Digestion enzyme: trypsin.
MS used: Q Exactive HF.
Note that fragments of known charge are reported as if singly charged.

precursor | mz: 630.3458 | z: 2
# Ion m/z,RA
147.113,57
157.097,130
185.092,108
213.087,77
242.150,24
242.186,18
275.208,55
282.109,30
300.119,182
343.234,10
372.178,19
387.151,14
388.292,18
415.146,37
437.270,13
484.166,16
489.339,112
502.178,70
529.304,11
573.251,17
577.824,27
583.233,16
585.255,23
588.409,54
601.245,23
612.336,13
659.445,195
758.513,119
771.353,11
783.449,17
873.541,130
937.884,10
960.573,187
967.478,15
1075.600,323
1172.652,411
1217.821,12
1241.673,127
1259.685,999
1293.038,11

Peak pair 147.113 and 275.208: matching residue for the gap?
The separation is 128.095, consistent with lysine (K) at residue mass 128.095.

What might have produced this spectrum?
SPDSDVAVTLKK (confidence 99%)

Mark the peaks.
* 1259.69 = prec
* 1172.65 = y11
* 1075.60 = y10
* 659.45 = y6
* 960.57 = y9
* 300.12 = b3
* 157.10 = a2
* 873.54 = y8
* 758.51 = y7
* 489.34 = y4
* 185.09 = b2
* 213.09 = int. PD
* 502.18 = b5
* 147.11 = y1
* 275.21 = y2
* 588.41 = y5
* 415.15 = int. PDSD
* 282.11 = b3-18
* 577.82 = y11-18^2
* 585.26 = int. PDSDVA
* 601.25 = b6
* 388.29 = y3
* 242.19 = int. LK
* 573.25 = a6
* 484.17 = b5-18
* 583.23 = b6-18
* 967.48 = b10-18
* 387.15 = b4
* 437.27 = y8^2
* 529.30 = y10-18^2
* 771.35 = b8
* 343.23 = int. TLK

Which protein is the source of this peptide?
Eukaryotic translation initiation factor 5B (Eif5b, Q05D44), residues 763 to 774.